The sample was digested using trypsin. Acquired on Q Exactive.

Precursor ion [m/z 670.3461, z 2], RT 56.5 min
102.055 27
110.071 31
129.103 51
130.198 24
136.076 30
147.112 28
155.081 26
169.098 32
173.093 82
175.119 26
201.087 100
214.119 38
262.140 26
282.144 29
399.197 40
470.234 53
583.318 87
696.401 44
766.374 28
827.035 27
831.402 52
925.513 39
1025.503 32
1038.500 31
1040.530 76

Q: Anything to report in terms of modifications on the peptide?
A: Negative.

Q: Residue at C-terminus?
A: Lysine, symbol K.

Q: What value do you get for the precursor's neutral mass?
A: The m/z less the proton mass (1.00728), all multiplied by 2, is 1338.678 Da.

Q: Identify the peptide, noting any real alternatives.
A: EAVDTQLIAHDK
Estimated confidence: high, 99%
Close rivals: nothing close

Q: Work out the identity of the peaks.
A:
- b2, 201.087
- y5, 583.318
- a2, 173.093
- y9, 1040.530
- y4, 470.234
- y1-H2O, 129.103
- y6, 696.401
- y3, 399.197
- y8, 925.513
- imm H, 110.071
- b3-H2O, 282.144
- y1, 147.112
- a1, 102.055
- y2, 262.140

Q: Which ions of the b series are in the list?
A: b2.

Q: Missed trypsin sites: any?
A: The peptide contains none.

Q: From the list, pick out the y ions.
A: y1, y2, y3, y4, y5, y6, y8 and y9.